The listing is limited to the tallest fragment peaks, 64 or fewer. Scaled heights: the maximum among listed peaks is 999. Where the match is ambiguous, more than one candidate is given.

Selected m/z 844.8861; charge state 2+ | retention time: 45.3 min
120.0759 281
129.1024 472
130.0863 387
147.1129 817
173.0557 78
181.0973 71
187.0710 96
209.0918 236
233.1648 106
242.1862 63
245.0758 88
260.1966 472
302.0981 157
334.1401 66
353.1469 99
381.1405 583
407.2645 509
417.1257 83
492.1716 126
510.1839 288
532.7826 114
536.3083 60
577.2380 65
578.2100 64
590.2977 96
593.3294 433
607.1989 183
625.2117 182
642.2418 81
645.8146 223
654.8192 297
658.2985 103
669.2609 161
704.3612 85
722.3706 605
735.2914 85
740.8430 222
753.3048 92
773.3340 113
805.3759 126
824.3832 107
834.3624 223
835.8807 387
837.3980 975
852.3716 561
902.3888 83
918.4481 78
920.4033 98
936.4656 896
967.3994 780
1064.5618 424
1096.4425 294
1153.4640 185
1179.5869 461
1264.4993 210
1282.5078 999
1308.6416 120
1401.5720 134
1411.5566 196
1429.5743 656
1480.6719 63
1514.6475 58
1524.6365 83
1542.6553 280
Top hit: (-17.03)-QPGDEDKVDEGEFIK (secure, 99%)
Precursor error: -0.0 ppm | Intensity explained: 92% | Taxon: Sordaria macrospora | Precursor neutral mass: 1687.758 Da | Residues whose order the peaks leave open: Q1-P2, G3-D4
Peak assignments:
| m/z | ion |
|---|---|
| 147.1129 | y1 +K |
| 260.1966 | y2 +I |
| 407.2645 | y3 +F |
| 536.3083 | y4 +E |
| 593.3294 | y5 +G |
| 722.3706 | y6 +E |
| 837.3980 | y7 +D |
| 936.4656 | y8 +V |
| 1064.5618 | y9 +K |
| 532.7826 | y9^2 |
| 1179.5869 | y10 +D |
| 590.2977 | y10^2 |
| 1308.6416 | y11 +E |
| 654.8192 | y11^2 |
| 1480.6719 | y13 +GD |
| 740.8430 | y13^2 |
| 209.0918 | b2 +(-17.03)-QP |
| 381.1405 | b4 +GD |
| 510.1839 | b5 +E |
| 625.2117 | b6 +D |
| 753.3048 | b7 +K |
| 852.3716 | b8 +V |
| 967.3994 | b9 +D |
| 1096.4425 | b10 +E |
| 1153.4640 | b11 +G |
| 577.2380 | b11^2 |
| 1282.5078 | b12 +E |
| 1429.5743 | b13 +F |
| 1542.6553 | b14 +I |
| 129.1024 | y1-H2O |
| 130.0863 | y1-NH3 |
| 242.1862 | y2-H2O |
| 704.3612 | y6-H2O |
| 918.4481 | y8-H2O |
| 645.8146 | y11-H2O^2 |
| 492.1716 | b5-H2O |
| 607.1989 | b6-H2O |
| 735.2914 | b7-H2O |
| 834.3624 | b8-H2O |
| 1264.4993 | b12-H2O |
| 1411.5566 | b13-H2O |
| 1524.6365 | b14-H2O |
| 181.0973 | a2 |
| 353.1469 | a4 |
| 824.3832 | a8 |
| 1401.5720 | a13 |
| 835.8807 | precursor-H2O^2 |
| 173.0557 | internal-GD |
| 187.0710 | internal-EG |
| 245.0758 | internal-DE |
| 302.0981 | internal-GDE |
| 334.1401 | internal-GEF |
| 417.1257 | internal-GDED |

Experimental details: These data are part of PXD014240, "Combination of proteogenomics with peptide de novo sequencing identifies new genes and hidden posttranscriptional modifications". The sample is from Sordaria macrospora. The sample: strain: R19027 (wild type); genotype: wild type; genome: PRJNA391581; material: mycelium; time: 7 days; medium: BMM liquid medium; method: trypsin digestion, pH 8. Peptides were produced with trypsin as the protease.